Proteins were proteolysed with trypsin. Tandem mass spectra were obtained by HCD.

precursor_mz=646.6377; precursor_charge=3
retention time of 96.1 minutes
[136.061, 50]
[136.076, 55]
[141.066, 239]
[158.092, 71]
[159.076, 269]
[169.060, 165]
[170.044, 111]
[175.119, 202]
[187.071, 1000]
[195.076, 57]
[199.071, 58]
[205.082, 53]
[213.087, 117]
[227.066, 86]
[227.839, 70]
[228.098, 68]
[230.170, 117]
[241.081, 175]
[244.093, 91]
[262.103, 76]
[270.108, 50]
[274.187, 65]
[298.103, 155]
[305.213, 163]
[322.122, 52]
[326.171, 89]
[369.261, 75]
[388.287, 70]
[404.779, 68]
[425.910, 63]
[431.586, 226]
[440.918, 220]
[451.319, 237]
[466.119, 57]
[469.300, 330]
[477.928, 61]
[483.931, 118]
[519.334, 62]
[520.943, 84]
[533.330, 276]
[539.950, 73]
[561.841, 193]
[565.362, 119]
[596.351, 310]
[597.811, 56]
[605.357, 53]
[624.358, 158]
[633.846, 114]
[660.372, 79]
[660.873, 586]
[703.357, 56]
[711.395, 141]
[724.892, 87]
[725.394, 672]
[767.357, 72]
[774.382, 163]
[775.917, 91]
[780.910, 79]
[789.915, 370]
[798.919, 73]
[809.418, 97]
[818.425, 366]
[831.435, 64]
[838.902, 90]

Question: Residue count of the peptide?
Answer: Residues: 12.

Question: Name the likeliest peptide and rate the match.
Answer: [TMTpro]-K[TMTpro]AEQGS[Phospho]EEEGEG (confidence 0.99)

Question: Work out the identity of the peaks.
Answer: 187.071: y2-H2O | 725.394: b8-H3PO4²⁺ | 660.873: b7-H3PO4²⁺ | 789.915: b9-H3PO4²⁺ | 818.425: b10-H3PO4²⁺ | 469.300: b3²⁺ | 596.351: b6-H3PO4²⁺ | 533.330: b4²⁺ | 561.841: b5²⁺ | 774.382: b8²⁺ | 305.213: intact tag | 244.093: y3-H2O | 838.902: b9²⁺ | 262.103: y3 | 369.261: b1²⁺ | 404.779: b2²⁺ | 205.082: y2

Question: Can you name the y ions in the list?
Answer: y2 and y3.